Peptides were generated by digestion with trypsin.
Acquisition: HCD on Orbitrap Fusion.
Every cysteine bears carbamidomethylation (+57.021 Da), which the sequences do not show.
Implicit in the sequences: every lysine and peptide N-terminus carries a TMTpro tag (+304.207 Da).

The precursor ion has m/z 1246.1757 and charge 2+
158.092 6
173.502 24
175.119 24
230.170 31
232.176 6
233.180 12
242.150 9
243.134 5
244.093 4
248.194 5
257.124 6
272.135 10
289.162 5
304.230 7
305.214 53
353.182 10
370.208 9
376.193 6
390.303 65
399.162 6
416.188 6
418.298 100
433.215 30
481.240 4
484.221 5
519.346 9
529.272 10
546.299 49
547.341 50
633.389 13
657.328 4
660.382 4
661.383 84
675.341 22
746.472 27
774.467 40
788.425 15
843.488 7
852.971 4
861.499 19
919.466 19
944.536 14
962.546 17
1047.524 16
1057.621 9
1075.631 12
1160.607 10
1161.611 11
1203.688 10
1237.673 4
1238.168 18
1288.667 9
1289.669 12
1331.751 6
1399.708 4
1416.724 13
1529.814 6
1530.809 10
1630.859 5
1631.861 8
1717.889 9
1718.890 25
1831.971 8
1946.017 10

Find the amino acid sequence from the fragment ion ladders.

Precursor: m/z 1246.1757; charge: 2+; neutral mass: 2490.337 Da.

y fragments, read from the C-terminus, starting with one water and one proton (19.018):
y1 175.119: +156.101 = R
y2 289.162: +114.043 = N
y3 376.193: +87.031 = S
y4 433.215: +57.022 = G
y5 546.299: +113.084 = L/I
y6 675.341: +129.042 = E
y7 788.425: +113.084 = L/I
y8 919.466: +131.041 = M
y9 1047.524: +128.058 = Q
y10 1160.607: +113.083 = L/I
y11 1288.667: +128.060 = Q
y12 1416.724: +128.057 = Q
y13 1529.814: +113.090 = L/I
y14 1630.859: +101.045 = T
y15 1717.889: +87.030 = S
Step from the last y ion to MH+: 773.46 = an unread stretch

b ions in order from the N-terminus, measured from a proton (1.007):
b1 418.298: +417.291 = L/I with the terminal +304.21
b2 547.341: +129.043 = E
b3 661.383: +114.042 = N
b4 774.467: +113.084 = L/I
b5 861.499: +87.032 = S
b6 962.546: +101.047 = T
b7 1075.631: +113.085 = L/I
b8 1203.688: +128.057 = Q
b9 1331.751: +128.063 = Q

The matched sequence, IENISTLQQLQMLELGSNR, has a theoretical mass of 2490.344 Da. The mass differences alone cannot distinguish L from I.

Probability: 0.99
Ion assignments:
158.092: y1-NH3
175.119: y1
242.150: int LQ
243.134: int LE
244.093: int EN
257.124: int QQ
272.135: y2-NH3
289.162: y2
305.214: tag ion
370.208: int LQQ
376.193: y3
390.303: a1
416.188: y4-NH3
418.298: b1
433.215: y4
519.346: a2
529.272: y5-NH3
546.299: y5
547.341: b2
633.389: a3
657.328: y6-H2O
661.383: b3
675.341: y6
746.472: a4
774.467: b4
788.425: y7
843.488: b5-H2O
861.499: b5
919.466: y8
944.536: b6-H2O
962.546: b6
1047.524: y9
1057.621: b7-H2O
1075.631: b7
1160.607: y10
1161.611: y10 13C
1203.688: b8
1237.673: precursor-NH3++
1288.667: y11
1289.669: y11 13C
1331.751: b9
1399.708: y12-NH3
1416.724: y12
1529.814: y13
1530.809: y13 13C
1630.859: y14
1631.861: y14 13C
1717.889: y15